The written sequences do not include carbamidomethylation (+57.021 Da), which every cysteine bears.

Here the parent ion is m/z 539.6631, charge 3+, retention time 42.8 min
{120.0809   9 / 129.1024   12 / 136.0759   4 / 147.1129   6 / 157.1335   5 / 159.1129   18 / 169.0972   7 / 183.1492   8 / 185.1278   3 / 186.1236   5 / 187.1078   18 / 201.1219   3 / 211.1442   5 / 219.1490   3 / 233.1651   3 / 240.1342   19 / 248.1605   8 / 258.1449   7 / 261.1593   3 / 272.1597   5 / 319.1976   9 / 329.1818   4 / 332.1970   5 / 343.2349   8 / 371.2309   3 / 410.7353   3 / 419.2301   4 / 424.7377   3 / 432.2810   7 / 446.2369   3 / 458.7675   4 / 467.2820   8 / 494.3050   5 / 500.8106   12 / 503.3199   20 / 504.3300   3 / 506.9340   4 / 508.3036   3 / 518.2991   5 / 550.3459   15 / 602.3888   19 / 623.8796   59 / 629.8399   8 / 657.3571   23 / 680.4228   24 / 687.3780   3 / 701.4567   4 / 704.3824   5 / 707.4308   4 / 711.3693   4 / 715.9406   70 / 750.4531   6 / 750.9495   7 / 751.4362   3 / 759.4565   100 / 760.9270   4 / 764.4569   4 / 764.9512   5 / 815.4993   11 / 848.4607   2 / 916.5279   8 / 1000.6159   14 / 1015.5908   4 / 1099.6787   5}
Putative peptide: VSAIFVGKNVVALATK, 99%
PTMs: none | Elemental formula: C75H129N19O20 | Calculated mass: 1615.9661 Da | Explained intensity: 83%
Fragment annotation: {"120.0809": "imm. F", "129.1024": "y1-H2O", "147.1129": "y1", "157.1335": "int. AI-CO", "159.1129": "a2", "169.0972": "b2-H2O", "185.1278": "int. AI", "186.1236": "int. GK", "187.1078": "b2", "233.1651": "int. IF-CO", "240.1342": "b3-H2O", "248.1605": "y2", "258.1449": "b3", "261.1593": "int. IF", "272.1597": "int. SAI", "319.1976": "y3", "332.1970": "int. AIF", "343.2349": "a4", "371.2309": "b4", "419.2301": "int. SAIF", "432.2810": "y4", "458.7675": "b9(2+)", "500.8106": "y10(2+)", "503.3199": "y5", "508.3036": "b10(2+)", "518.2991": "b5", "550.3459": "y11(2+)", "602.3888": "y6", "623.8796": "y12(2+)", "680.4228": "y13(2+)", "701.4567": "y7", "707.4308": "y14-NH3(2+)", "715.9406": "y14(2+)", "750.4531": "y15-H2O(2+)", "750.9495": "y15-NH3(2+)", "759.4565": "y15(2+)", "815.4993": "y8", "916.5279": "b9", "1000.6159": "y10", "1015.5908": "b10", "1099.6787": "y11"}

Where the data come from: Experimental condition: run type: standard. Tandem mass spectra were obtained by HCD. The sample consists of synthetic peptides.